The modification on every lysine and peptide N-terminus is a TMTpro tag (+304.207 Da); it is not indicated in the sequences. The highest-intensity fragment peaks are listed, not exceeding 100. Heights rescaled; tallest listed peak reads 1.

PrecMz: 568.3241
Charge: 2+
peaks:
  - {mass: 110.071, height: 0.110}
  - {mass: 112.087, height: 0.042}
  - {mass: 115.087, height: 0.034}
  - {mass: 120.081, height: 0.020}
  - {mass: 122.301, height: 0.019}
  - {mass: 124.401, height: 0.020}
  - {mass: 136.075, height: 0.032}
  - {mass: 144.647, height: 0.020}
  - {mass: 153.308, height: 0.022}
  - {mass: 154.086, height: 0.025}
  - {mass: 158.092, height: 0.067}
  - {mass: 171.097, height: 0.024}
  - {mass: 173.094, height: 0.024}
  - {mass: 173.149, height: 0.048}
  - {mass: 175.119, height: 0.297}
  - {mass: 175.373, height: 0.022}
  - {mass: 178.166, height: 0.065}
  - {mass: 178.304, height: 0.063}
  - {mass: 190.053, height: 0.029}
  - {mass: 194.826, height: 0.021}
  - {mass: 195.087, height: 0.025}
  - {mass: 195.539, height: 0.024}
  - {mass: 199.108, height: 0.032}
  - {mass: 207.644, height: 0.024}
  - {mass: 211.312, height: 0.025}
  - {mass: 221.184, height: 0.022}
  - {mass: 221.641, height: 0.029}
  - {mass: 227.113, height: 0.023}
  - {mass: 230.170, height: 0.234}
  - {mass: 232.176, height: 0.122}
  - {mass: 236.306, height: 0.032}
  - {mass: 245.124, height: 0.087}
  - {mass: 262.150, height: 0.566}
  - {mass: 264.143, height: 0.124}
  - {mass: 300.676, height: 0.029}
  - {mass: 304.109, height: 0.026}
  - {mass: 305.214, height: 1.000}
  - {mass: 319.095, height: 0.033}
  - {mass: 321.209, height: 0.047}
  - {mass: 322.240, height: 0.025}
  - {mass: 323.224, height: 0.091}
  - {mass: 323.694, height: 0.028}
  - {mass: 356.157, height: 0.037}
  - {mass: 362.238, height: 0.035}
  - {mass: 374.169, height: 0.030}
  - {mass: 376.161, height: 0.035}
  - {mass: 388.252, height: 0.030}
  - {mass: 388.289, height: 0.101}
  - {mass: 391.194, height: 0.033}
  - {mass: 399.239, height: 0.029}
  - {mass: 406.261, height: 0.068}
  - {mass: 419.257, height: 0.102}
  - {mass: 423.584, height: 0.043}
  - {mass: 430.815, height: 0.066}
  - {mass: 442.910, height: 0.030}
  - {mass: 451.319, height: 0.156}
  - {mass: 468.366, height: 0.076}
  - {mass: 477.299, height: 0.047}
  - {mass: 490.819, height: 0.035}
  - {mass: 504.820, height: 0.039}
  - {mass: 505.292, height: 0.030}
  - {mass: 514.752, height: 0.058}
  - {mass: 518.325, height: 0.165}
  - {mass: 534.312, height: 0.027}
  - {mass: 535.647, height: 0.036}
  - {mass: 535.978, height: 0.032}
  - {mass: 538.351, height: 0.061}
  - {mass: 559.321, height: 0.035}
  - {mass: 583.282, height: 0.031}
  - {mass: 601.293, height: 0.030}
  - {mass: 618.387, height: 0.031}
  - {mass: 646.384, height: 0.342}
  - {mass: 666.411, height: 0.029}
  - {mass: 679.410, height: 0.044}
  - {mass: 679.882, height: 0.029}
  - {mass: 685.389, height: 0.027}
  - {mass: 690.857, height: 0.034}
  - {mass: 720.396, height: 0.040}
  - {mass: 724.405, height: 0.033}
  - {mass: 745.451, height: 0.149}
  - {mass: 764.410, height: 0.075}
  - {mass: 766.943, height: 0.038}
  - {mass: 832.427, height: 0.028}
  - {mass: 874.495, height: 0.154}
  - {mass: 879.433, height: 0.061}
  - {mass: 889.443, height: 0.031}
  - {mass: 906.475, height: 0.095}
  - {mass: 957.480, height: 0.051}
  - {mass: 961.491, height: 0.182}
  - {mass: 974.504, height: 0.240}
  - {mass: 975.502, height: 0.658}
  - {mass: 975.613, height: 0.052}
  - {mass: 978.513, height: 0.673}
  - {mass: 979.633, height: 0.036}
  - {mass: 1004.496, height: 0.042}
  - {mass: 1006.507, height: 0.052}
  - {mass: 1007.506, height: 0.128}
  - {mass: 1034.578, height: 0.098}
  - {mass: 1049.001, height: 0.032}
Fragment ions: y1 = 175.119; y2 = 262.150; y3 = 391.194; b1 = 362.238; b2 = 419.257; b3 = 518.325; b4 = 646.384; b5 = 745.451; b6 = 874.495; y1-NH3 = 158.092; y2-NH3 = 245.124; y3-NH3 = 374.169; y5-NH3 = 601.293; a4 = 618.387; precursor-H2O(2+) = 559.321; Imm-R-NH3 = 112.087; intact tag = 305.214
Peptide matches: {"GGVQVESR": "secure"}
Mods: only the fixed ones
Chemical formula: C41[13C]7H83N13[15N]2O16
Calculated monoisotopic mass: 1134.6318 Da
Precursor error: +1.6 ppm
Matched intensity: 37%
Cleavages seen: 7 of 7
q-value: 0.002
Species: Mus musculus
Neutral mass: 1134.634 Da
Order taken from the database: none

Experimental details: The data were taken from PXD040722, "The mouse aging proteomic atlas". In terms of species, the sample is from Mus musculus. The digesting enzyme was trypsin. Instrument for these spectra: Orbitrap Fusion Lumos.